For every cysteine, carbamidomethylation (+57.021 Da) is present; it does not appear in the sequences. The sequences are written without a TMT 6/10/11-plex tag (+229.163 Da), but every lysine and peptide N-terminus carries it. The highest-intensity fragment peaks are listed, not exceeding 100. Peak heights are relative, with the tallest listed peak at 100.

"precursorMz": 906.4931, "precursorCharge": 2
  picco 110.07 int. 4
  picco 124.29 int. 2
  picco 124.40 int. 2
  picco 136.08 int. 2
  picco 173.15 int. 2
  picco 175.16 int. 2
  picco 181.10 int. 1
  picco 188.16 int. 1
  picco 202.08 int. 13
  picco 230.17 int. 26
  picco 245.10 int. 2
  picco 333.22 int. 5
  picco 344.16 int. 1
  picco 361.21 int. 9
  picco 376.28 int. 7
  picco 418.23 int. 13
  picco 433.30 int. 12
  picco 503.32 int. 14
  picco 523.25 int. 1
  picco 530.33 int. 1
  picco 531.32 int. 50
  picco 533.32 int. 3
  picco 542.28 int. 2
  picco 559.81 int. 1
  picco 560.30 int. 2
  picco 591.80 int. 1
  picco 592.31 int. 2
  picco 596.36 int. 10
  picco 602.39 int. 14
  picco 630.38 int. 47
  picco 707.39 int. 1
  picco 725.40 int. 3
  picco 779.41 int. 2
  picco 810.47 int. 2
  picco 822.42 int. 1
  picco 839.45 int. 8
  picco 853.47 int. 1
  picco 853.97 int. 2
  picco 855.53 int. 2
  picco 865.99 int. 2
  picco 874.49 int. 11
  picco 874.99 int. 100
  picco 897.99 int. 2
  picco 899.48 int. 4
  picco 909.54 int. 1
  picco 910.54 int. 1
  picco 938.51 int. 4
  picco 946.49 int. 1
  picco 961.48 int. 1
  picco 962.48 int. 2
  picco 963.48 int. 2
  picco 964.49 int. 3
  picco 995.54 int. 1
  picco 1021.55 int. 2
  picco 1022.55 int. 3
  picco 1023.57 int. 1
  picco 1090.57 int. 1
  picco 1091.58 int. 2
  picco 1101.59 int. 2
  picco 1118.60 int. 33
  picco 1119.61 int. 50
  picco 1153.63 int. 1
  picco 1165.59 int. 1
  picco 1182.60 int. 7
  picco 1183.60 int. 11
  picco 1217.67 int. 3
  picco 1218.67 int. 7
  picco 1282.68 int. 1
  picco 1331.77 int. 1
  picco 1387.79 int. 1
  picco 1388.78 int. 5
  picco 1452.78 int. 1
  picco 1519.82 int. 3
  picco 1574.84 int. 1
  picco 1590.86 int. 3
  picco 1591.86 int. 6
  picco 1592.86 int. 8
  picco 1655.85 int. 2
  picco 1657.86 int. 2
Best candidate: MGLVPM[Oxidation]VNEYGK, 99%
Mods: oxidation on M6 | Formula: C75[13C]8H136N16[15N]2O22S2 | Mass error: -0.6 ppm | Intensity explained: 52% | Bond coverage: 10 of 11 | Measured neutral mass: 1810.972 Da
Ion assignments:
136.08	immonium Y
230.17	tag ion
333.22	a1
344.16	internal-VPM[Oxidation]
361.21	b1
376.28	y1
418.23	b2
433.30	y2
503.32	a3
531.32	b3
559.81	y8-CH4SO++
560.30	y8-CH4SO++ isotope
591.80	y8++
592.31	y8++ isotope
596.36	y3
602.39	a4
630.38	b4
707.39	y4-H2O
725.40	y4
810.47	b6-CH4SO
822.42	y5-NH3
839.45	y5
874.49	precursor-CH4SO++
897.99	precursor-NH3++
909.54	b7-CH4SO
910.54	b7-CH4SO isotope
938.51	y6
1021.55	y7-CH4SO
1118.60	y8-CH4SO
1182.60	y8
1217.67	y9-CH4SO

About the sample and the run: The material is from Chryseobacterium sp. P567. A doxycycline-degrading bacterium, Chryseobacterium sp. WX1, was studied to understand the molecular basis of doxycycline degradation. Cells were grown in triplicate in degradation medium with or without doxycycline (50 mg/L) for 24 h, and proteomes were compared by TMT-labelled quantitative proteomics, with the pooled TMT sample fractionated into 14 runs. The sample: strain: WX1; material: cells; time: 24 h; medium: doxycycline degradation medium. Proteolysis: trypsin. Spectra from Orbitrap Exploris 480, fragmentation method HCD.